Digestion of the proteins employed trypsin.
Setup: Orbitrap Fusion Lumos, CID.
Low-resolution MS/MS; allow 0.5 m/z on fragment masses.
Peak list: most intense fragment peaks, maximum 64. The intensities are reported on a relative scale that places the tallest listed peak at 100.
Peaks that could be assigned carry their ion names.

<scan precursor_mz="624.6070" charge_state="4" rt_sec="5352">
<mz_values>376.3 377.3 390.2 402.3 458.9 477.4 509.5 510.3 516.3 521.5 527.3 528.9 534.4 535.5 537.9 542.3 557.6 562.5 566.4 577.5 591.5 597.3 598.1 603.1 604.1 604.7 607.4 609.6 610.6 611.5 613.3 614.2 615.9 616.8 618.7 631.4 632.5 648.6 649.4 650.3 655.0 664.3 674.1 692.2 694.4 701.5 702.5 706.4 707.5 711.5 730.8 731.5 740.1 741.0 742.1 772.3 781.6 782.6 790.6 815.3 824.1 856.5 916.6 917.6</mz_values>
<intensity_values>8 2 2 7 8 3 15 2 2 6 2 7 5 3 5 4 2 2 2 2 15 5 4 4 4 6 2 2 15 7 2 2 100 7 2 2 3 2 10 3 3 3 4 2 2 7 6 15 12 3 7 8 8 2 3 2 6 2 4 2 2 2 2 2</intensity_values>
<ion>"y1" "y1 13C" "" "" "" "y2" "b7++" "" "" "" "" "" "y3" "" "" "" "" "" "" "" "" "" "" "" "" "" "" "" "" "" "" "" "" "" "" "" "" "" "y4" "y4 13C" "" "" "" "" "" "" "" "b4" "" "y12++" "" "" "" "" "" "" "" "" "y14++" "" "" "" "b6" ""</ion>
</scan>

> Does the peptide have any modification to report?
Yes, the peptide has a TMT 6/10/11-plex tag on the N-terminus and a TMT 6/10/11-plex tag on K20.

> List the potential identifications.
[+229.1629]-ITYVPITGGTPSMVTVDGTK[+229.1629], high, 99%

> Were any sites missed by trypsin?
None.

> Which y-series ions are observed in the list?
y1, y2, y3, y4, y12 and y14.

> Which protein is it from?
Tenascin (TNC, P24821), residues 1742 to 1761.